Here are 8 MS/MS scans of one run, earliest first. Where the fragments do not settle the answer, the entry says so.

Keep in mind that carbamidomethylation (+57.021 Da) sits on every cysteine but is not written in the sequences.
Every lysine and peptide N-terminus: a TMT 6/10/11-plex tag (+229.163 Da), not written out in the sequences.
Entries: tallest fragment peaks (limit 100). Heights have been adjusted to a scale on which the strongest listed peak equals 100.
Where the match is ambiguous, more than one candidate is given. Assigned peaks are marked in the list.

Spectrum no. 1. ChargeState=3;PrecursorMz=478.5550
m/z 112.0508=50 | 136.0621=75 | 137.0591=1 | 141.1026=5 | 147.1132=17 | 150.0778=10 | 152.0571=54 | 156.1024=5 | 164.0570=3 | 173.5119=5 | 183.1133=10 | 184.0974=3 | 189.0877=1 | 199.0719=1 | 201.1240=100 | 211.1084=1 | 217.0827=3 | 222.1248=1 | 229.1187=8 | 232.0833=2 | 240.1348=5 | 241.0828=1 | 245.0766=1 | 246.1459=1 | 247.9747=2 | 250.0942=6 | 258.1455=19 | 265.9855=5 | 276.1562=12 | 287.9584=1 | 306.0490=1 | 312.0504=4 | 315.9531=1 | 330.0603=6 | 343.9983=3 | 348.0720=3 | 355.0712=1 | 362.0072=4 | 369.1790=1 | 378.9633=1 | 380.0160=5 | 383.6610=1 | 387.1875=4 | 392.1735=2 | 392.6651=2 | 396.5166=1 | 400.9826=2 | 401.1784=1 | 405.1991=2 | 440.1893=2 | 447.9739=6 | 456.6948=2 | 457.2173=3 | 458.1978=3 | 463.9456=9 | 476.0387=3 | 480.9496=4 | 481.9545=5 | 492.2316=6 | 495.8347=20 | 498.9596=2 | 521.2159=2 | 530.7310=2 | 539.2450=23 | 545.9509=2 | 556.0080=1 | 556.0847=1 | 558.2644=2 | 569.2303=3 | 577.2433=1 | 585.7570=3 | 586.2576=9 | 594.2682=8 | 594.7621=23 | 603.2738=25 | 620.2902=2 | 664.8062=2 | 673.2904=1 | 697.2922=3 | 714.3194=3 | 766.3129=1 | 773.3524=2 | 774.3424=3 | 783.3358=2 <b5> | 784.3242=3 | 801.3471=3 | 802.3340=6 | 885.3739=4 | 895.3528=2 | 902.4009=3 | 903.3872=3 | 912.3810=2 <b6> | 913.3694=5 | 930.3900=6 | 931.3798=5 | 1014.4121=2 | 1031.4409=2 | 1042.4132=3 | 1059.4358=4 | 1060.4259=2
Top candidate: GLSES[Phospho]EEAFR, uncertain; or GLS[Phospho]ESEEAFR, outside chance
Positional isomers that this scan does not fully resolve.

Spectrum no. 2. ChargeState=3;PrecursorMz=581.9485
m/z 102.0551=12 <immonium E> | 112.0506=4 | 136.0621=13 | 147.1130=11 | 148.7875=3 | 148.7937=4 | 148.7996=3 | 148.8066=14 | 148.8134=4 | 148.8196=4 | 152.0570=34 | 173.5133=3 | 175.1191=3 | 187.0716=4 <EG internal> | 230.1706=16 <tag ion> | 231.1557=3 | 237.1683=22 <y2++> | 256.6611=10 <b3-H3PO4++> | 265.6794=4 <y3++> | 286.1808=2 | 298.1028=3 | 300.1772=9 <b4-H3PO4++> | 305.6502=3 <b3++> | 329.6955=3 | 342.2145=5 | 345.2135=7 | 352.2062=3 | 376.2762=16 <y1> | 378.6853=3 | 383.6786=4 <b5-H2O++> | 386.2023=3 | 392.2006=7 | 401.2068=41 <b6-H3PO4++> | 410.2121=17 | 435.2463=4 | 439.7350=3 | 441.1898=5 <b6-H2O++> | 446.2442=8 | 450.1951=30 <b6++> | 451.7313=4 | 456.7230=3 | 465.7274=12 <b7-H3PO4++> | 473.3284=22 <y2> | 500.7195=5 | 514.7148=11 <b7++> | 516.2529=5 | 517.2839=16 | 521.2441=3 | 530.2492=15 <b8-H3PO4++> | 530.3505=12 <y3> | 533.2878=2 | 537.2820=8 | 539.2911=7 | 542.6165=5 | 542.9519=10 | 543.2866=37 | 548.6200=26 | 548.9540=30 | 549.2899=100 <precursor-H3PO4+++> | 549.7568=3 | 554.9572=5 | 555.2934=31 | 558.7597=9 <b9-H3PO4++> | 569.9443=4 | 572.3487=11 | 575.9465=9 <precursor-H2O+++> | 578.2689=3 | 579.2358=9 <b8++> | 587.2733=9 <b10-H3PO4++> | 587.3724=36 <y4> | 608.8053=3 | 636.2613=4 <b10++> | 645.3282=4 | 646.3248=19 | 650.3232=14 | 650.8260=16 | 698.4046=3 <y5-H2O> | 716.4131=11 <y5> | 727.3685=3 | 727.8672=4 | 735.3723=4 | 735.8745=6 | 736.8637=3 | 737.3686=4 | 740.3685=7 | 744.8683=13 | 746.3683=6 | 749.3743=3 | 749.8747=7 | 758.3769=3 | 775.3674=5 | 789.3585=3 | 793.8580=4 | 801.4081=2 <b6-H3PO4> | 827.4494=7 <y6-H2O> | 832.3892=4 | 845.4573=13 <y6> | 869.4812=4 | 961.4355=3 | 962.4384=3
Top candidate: RGS[Phospho]SSDEEGGPK, probable; or RGSS[Phospho]SDEEGGPK, outside chance
Positional isomers that this scan does not fully resolve.

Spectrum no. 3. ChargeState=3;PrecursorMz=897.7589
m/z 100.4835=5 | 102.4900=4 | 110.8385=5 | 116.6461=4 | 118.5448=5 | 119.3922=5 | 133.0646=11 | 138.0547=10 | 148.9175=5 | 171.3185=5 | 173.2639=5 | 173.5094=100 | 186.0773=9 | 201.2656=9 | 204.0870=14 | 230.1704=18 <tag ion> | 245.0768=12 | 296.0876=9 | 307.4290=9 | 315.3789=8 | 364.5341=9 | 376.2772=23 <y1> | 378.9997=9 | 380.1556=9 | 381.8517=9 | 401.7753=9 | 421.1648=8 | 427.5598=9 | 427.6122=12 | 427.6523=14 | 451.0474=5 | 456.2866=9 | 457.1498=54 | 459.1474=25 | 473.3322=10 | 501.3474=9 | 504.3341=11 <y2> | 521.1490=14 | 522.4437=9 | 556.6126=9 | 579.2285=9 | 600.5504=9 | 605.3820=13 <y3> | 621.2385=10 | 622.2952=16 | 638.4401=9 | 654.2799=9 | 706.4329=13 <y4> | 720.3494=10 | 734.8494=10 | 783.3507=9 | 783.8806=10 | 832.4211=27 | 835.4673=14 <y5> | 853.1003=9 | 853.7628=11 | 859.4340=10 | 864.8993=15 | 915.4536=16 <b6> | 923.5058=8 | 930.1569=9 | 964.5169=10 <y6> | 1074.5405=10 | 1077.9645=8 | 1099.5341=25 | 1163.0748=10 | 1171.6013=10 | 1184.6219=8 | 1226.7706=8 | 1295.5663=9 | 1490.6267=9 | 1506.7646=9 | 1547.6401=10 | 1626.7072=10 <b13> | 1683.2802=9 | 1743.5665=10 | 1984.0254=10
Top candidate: LQEEGEASSTTS[Phospho]PTEETTQK, outside chance; or LQEEGEASS[Phospho]TTSPTEETTQK, outside chance; or LQEEGEAS[Phospho]STTSPTEETTQK, outside chance; or LQEEGEASST[Phospho]TSPTEETTQK, outside chance
Positional isomers that this scan does not fully resolve.

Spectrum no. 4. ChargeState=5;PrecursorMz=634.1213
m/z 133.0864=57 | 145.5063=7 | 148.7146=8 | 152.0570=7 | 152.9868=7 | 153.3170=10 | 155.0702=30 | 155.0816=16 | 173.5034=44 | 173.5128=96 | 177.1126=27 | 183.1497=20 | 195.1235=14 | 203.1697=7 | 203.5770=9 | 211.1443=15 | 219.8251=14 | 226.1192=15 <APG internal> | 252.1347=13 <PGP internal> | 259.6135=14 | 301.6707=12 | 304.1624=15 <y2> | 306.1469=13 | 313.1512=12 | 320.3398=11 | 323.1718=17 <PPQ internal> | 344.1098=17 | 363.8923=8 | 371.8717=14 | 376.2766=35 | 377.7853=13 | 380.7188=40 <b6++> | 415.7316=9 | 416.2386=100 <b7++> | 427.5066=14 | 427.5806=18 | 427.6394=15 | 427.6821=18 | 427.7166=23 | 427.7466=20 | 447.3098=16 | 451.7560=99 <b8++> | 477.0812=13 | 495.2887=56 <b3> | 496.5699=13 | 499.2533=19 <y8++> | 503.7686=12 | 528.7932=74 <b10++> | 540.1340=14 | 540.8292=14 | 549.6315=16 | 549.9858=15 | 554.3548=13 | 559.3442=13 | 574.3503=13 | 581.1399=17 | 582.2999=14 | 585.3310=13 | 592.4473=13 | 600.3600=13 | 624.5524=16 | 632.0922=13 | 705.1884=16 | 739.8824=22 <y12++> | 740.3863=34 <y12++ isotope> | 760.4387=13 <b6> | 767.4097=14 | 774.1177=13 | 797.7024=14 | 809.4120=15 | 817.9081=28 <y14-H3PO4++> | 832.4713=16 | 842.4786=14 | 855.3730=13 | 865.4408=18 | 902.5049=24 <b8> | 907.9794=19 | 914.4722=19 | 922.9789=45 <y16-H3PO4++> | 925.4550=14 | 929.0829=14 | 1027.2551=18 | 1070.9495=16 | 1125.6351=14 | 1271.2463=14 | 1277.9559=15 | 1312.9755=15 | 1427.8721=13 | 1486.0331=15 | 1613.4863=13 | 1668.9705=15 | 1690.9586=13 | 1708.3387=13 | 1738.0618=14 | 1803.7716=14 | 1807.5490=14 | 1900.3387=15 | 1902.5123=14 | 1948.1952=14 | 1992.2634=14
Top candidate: GHAPPAAAPGPAPLSS[Phospho]PVREPPQLEEER, favoured; or GHAPPAAAPGPAPLS[Phospho]SPVREPPQLEEER, outside chance
Positional isomers that this scan does not fully resolve.

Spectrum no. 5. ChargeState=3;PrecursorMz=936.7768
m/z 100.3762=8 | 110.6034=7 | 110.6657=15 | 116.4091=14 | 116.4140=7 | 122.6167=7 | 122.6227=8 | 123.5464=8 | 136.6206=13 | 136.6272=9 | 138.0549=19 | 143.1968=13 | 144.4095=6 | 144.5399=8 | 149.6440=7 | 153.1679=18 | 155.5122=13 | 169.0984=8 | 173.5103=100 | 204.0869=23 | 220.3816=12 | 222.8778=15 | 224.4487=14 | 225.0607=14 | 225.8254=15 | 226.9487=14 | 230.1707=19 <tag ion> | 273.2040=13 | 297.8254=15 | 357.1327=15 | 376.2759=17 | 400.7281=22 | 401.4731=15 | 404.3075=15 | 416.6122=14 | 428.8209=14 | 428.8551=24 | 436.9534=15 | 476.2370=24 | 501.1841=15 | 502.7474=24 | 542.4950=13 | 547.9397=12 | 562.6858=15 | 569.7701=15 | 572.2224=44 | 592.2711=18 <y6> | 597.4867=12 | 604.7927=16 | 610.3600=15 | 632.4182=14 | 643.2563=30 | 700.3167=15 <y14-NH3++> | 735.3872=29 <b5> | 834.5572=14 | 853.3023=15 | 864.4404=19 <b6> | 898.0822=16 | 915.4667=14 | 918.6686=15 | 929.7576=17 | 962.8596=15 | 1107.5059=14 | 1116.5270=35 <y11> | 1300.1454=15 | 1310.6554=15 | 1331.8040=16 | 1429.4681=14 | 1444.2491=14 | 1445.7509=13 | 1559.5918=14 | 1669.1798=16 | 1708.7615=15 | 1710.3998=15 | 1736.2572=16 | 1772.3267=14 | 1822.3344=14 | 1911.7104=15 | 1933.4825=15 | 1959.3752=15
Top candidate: GTEFAESADAALQGDPALQDAGDSSR, uncertain

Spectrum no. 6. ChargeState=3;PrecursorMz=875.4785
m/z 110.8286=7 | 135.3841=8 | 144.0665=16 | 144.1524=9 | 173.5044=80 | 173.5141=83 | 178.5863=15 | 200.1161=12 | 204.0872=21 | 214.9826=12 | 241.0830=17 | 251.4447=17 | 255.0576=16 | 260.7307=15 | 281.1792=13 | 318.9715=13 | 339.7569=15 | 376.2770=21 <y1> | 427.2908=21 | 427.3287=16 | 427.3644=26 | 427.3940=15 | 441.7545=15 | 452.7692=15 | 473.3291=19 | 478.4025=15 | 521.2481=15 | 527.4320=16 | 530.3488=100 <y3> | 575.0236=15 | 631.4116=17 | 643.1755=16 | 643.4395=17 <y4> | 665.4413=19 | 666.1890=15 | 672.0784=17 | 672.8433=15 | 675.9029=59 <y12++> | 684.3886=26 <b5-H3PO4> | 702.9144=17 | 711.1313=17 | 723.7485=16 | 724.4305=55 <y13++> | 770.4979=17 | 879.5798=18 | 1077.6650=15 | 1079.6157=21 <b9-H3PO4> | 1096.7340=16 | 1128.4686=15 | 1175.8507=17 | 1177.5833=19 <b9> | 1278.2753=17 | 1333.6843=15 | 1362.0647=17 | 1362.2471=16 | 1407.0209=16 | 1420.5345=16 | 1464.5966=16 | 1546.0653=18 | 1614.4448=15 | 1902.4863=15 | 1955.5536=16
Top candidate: AQSVS[Phospho]PVQAPPPGGSAQLLPGK, probable

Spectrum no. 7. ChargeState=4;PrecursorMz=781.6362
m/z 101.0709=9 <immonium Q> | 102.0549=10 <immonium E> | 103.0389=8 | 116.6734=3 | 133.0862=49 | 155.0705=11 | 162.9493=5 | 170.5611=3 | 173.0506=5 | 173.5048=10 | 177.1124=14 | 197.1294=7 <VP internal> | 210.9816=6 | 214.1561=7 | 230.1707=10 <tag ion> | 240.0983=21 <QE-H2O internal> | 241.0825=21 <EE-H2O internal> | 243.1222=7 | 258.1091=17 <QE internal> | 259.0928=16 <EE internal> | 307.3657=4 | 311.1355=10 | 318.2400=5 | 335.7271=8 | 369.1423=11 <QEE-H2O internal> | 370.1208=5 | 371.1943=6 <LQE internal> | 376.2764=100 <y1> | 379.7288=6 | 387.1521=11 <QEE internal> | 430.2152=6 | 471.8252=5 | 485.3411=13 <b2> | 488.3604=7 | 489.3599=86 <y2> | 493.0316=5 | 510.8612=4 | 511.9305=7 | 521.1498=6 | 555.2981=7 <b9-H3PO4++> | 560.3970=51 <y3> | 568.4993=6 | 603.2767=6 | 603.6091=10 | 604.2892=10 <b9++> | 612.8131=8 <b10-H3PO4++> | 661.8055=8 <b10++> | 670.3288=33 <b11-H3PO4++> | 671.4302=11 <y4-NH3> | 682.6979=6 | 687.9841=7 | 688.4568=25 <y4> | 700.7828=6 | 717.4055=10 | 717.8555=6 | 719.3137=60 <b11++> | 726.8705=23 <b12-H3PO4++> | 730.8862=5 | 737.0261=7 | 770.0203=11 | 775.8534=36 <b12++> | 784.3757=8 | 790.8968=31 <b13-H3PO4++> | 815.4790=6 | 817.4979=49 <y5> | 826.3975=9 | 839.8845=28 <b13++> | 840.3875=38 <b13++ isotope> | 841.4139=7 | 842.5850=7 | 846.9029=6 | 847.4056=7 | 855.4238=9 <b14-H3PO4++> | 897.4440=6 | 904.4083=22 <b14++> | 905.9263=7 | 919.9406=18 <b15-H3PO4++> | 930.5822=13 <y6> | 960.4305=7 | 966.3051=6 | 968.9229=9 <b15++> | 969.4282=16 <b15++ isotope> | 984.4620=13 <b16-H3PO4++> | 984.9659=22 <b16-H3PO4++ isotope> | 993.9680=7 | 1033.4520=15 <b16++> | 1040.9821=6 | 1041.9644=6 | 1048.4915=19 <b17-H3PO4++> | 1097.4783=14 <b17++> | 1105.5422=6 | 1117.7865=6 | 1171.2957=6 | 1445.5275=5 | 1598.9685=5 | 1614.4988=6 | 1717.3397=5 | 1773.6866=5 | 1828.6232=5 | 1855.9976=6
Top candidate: RVPGQGS[Phospho]SEDDLQEEEQIEQAIK, uncertain; or RVPGQGSS[Phospho]EDDLQEEEQIEQAIK, uncertain
Positional isomers that this scan does not fully resolve.

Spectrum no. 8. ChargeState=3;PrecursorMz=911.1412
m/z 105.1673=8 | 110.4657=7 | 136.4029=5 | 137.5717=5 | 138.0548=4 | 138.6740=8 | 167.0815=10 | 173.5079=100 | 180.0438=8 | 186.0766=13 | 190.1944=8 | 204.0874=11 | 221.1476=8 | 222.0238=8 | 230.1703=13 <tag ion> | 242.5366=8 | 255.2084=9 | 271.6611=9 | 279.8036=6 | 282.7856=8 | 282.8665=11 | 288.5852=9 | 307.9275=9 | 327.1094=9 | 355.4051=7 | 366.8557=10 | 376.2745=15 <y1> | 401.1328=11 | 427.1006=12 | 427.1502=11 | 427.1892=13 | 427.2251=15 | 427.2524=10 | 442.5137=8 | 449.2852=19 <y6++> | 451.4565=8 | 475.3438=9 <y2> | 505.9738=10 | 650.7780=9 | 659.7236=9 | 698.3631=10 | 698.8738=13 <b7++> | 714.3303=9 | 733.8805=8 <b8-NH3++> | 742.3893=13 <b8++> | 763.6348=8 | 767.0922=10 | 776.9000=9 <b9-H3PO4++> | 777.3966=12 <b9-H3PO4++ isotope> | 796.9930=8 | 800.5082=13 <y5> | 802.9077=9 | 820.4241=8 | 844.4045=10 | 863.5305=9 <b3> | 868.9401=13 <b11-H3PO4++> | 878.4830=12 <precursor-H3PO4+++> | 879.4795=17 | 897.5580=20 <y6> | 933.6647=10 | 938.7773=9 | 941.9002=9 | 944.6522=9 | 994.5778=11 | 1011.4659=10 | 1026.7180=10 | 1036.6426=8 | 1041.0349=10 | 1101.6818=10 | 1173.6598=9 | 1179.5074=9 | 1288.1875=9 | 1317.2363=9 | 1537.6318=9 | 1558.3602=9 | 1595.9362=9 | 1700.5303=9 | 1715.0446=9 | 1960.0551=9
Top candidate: EKFPEFCSS[Phospho]PSPPVEVK, favoured; or EKFPEFCSSPS[Phospho]PPVEVK, outside chance
Positional isomers that this scan does not fully resolve.

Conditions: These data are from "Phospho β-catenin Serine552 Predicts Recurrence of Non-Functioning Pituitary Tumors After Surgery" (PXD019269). The sample was sourced from Homo sapiens. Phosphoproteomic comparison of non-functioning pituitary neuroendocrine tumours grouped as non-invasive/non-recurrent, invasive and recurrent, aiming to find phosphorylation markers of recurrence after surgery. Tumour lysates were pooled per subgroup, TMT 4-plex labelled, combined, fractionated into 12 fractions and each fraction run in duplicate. Sample details: material: pituitary tumour tissue; clinical group: non-functioning pituitary tumour; extract: TiO2 phosphopeptide enrichment; tmt channels: non-invasive/non-recurrent (126), invasive (127, 129), recurrent (130); fraction: bRPLC fraction 6. Digestion enzyme: trypsin. The instrument in this experiment was LTQ Orbitrap; ions were fragmented by HCD.